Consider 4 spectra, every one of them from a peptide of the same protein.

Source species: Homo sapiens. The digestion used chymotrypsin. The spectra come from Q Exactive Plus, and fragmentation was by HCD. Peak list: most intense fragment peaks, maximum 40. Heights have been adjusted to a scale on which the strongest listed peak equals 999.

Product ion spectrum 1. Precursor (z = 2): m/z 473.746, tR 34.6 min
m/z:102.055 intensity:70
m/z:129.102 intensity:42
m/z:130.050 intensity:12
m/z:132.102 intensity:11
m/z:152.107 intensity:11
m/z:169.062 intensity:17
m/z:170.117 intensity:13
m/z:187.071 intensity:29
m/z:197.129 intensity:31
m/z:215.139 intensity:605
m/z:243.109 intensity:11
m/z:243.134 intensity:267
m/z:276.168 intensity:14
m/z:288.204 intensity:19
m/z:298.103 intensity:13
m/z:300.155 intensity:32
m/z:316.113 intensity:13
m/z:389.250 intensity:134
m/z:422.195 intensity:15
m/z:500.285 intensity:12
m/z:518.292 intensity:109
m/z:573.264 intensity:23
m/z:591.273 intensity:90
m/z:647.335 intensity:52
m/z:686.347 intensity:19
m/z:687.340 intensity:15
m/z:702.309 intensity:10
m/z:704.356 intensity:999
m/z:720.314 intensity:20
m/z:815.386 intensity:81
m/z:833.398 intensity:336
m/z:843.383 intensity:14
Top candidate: LEGEETRL
Reliability: confident
Peak assignments: {"102.06": "immonium E", "132.10": "y1+", "169.06": "EG-H2O internal", "187.07": "EG internal", "215.14": "a2+", "243.13": "b2+", "288.20": "y2+", "298.10": "EGE-H2O internal", "300.16": "b3+", "316.11": "EGE internal", "389.25": "y3+", "500.29": "y4-H2O+", "518.29": "y4+", "647.34": "y5+", "686.35": "y6-H2O+", "704.36": "y6+", "815.39": "b7+", "833.40": "y7+"}

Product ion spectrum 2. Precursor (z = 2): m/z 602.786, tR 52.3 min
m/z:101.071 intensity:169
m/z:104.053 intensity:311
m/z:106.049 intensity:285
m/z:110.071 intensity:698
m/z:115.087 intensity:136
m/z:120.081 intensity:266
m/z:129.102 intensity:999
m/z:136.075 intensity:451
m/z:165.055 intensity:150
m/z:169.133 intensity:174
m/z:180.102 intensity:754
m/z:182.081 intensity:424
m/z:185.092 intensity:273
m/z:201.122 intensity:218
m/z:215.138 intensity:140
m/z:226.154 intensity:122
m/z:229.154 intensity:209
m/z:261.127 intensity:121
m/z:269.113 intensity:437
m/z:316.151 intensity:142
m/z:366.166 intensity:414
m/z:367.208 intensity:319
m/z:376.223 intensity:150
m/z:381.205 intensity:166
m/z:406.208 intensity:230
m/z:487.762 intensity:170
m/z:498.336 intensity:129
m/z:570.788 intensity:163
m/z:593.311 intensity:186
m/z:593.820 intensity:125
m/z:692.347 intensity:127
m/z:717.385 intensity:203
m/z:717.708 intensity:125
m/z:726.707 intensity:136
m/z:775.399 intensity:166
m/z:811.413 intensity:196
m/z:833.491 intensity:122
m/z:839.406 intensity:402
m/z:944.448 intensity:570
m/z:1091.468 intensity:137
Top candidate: LM(+15.99)STRSFPSY
Reliability: confident
Peak assignments: {"104.05": "immonium M", "120.08": "immonium F", "136.08": "immonium Y", "182.08": "y1+", "261.13": "b2+", "269.11": "y2+", "366.17": "y3+", "570.79": "precursor-CH4SO++", "811.41": "a7+", "839.41": "b7+", "944.45": "y8+"}

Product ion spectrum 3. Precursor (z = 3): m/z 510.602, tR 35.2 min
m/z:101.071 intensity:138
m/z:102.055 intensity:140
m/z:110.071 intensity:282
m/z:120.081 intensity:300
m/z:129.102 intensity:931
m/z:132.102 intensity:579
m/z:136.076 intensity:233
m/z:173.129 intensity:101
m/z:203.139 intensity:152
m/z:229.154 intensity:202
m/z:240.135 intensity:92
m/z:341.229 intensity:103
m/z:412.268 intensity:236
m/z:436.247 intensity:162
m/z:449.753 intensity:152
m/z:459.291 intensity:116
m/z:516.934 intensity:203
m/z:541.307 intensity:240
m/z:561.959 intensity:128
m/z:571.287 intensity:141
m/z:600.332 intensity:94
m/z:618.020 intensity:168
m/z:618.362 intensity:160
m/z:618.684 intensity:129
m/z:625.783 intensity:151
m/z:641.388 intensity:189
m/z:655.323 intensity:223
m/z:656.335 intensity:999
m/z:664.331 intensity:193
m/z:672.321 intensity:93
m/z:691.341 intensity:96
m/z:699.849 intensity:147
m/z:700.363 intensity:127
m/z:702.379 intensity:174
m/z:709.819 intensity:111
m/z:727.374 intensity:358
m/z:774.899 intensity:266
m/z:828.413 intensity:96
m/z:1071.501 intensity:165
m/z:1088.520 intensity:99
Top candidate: RLAAEDATNEKQAL
Reliability: confident
Peak assignments: {"101.07": "immonium Q", "102.06": "immonium E", "132.10": "y1+", "203.14": "y2+", "341.23": "b3+", "412.27": "b4+", "459.29": "y4+", "541.31": "b5+", "655.32": "b12-H2O++", "656.34": "b6+", "664.33": "b12++", "691.34": "b13-NH3++", "699.85": "b13++", "702.38": "y6+", "727.37": "b7+", "828.41": "b8+", "1071.50": "b10+"}

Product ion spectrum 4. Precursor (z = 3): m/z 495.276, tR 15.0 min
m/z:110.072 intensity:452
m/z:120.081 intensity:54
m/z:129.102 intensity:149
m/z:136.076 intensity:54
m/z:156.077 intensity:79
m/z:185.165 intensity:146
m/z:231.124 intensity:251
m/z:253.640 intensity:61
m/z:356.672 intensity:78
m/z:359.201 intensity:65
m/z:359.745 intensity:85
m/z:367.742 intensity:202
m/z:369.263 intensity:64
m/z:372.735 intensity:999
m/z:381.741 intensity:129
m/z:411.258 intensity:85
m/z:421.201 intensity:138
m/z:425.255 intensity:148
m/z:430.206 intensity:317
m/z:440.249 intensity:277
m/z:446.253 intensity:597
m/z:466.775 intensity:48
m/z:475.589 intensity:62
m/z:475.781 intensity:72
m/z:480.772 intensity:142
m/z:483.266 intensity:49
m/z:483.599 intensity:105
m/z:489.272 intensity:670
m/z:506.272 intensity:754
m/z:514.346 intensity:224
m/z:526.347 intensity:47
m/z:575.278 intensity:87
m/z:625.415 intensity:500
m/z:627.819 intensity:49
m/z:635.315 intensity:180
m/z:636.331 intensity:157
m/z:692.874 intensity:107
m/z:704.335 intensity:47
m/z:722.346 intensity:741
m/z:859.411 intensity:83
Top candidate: VLRQKHSEPSRF
Reliability: confident
Peak assignments: {"110.07": "immonium H", "120.08": "immonium F", "185.17": "a2+", "253.64": "y4++", "369.26": "b3+", "372.74": "b6-H2O++", "381.74": "b6++", "421.20": "y7-H2O++", "425.26": "b7++", "430.21": "y7++", "480.77": "b8-H2O++", "489.27": "precursor-H2O+++", "506.27": "y4+", "526.35": "LRQK internal", "625.42": "b5+", "627.82": "y10-NH3++", "635.32": "y5+", "636.33": "y10++", "692.87": "y11++", "704.34": "y6-H2O+", "722.35": "y6+", "859.41": "y7+"}

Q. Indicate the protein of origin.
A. Neurofilament light polypeptide (NEFL, P07196).

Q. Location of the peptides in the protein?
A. VLRQKHSEPSRF (124-135), RLAAEDATNEKQAL (147-160), LEGEETRL (393-400), LMSTRSFPSY (433-442).

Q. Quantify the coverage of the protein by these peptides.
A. covered=44; length=543 residues; coverage=8%